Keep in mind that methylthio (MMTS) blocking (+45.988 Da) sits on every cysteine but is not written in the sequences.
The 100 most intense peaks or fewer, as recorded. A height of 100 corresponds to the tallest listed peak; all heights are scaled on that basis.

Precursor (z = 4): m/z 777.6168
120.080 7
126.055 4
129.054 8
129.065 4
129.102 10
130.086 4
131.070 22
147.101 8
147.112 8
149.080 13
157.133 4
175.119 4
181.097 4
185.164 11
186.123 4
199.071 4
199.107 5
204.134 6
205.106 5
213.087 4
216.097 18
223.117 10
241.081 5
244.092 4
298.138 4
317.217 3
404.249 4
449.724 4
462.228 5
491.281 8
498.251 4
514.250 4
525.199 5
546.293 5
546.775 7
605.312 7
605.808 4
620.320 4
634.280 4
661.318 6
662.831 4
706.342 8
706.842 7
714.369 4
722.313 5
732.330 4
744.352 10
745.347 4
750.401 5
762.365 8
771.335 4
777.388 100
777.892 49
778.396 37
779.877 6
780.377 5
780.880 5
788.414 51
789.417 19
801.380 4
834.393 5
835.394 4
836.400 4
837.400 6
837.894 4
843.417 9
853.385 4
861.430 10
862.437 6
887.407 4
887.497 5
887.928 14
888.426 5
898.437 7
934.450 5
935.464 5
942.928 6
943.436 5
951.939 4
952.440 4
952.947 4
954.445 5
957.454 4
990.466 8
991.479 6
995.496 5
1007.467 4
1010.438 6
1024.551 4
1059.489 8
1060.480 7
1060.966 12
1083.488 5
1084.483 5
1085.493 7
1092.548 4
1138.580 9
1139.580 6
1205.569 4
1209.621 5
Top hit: FPTTVDTVESQETNFSDAGGHVPAESSLGK
Chance of being right: 98%
PTMs: none; Formula: C133H203N35O51; Monoisotopic mass: 3106.4367 Da; Precursor mass error: +0.4 ppm; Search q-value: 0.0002; Protein's organism: Marchantia polymorpha; Measured neutral mass: 3106.438 Da
What each peak is: 120.080 imm(F), 129.102 y1-18, 130.086 y1-17, 147.112 y1, 186.123 y2-18, 204.134 y2, 244.092 internal-DAG, 298.138 internal-PAE, 317.217 y3, 404.249 y4, 491.281 y5, 514.250 internal-PTTVD, 546.293 b5, 605.312 y13^2, 605.808 y13^2 13C, 620.320 y6, 661.318 b6, 662.831 y14^2, 706.342 y15^2, 706.842 y15^2 13C, 744.352 b7-18, 762.365 b7, 779.877 y16^2, 780.377 y16^2 13C, 780.880 y16^2 13C2, 788.414 y8, 789.417 y8 13C, 843.417 b8-18, 861.430 b8, 862.437 b8 13C, 942.928 y19-18^2, 943.436 y19-18^2 13C, 951.939 y19^2, 952.440 y19^2 13C, 952.947 y19^2 13C2, 990.466 b9, 1007.467 y20-17^2, 1024.551 y10, 1059.489 y21^2, 1138.580 y12, 1139.580 y12 13C, 1205.569 b11, 1209.621 y13

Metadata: Sample from Marchantia polymorpha. Peptides were produced with trypsin as the protease. MS instrument: Orbitrap Exploris 480 | fragmentation: HCD.